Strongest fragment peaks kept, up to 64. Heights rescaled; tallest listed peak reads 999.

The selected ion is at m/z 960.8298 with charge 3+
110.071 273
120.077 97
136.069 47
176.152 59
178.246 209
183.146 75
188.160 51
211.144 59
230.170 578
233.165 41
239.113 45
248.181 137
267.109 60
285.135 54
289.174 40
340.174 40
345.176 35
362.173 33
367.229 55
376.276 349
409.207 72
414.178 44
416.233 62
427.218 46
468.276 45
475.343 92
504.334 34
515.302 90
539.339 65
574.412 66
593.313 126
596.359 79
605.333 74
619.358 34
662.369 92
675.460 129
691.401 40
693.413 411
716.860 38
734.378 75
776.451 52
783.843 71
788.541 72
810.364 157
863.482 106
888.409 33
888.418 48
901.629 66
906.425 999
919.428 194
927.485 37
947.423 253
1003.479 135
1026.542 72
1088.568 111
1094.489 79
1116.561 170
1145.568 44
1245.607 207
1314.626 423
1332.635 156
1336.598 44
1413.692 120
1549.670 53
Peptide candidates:
  [TMT6plex]-FTDC[Carbamidomethyl]GHFQNTEFHELITVVK[TMT6plex] (high)
Mods: a TMT 6/10/11-plex tag on the N-terminus, carbamidomethylation on C4 and a TMT 6/10/11-plex tag on K20; Formula: C125[13C]8H200N30[15N]2O37S; Theoretical neutral mass: 2879.4682 Da; Error: -0.2 ppm; Explained intensity: 34%; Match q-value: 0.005; Source protein: Serine hydrolase RBBP9 (RBBP9, O75884); Location: 160-179; Taxon: Homo sapiens; Neutral mass: 2879.468 Da
Fragment matches: intact tag = 230.170, y1 = 376.276, immonium H = 110.071, b6 = 947.423, a6 = 919.428, b5 = 810.364, y4 = 675.460, b3 = 593.313, y2 = 475.343, b7 = 1094.489, y5 = 788.541, b11(2+) = 783.843, y6 = 901.629, y3 = 574.412, b11-NH3 = 1549.670, int EFH = 414.178, b9 = 1336.598

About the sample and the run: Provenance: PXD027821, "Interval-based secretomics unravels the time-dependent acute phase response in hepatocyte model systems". Taxon: Homo sapiens. Recorded for this sample: material: secretome (cell culture supernatant). Proteolysis was carried out with trypsin. Analysis was carried out on Q Exactive.